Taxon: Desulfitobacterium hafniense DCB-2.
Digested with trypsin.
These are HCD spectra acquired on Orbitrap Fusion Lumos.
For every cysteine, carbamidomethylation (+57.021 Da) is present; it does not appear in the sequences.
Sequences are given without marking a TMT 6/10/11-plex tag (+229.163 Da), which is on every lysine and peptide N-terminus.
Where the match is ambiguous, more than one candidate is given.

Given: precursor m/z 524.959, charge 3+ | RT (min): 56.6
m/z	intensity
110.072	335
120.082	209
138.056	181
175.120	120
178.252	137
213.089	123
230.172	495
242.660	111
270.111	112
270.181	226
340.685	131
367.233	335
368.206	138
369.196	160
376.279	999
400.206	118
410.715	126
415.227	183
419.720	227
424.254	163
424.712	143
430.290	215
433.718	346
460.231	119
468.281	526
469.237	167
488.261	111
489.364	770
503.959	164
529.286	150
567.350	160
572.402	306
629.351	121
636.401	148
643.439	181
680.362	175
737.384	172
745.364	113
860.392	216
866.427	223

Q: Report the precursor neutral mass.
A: That works out to 1571.855 Da: (m/z − 1.00728) × 3.

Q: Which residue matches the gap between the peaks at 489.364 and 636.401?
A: It works out to 147.037, which fits methionine (M) with oxidation (residue mass 147.035).

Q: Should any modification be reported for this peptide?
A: Yes. On the peptide: deamidation on Q6 and oxidation on M8.

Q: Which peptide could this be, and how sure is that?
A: HTPDGQ[Deamidated]AM[Oxidation]LK
Match confidence: very strong, 99%
Other candidates: -

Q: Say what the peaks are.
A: y1 376.279, y2 489.364, b2 468.281, tag ion 230.172, b6(2+) 433.718, imm H 110.072, b1 367.233, y3-64 572.402, b6 866.427, y4-64 643.439, b4 680.362, b5 737.384, b7(2+) 469.237, b5(2+) 369.196, y3 636.401, b6-18(2+) 424.712, b4(2+) 340.685, internal PD 213.089, b7-18(2+) 460.231, internal PDG 270.111

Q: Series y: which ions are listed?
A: y1, y2 and y3.

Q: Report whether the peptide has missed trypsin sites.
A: Missed sites: 0.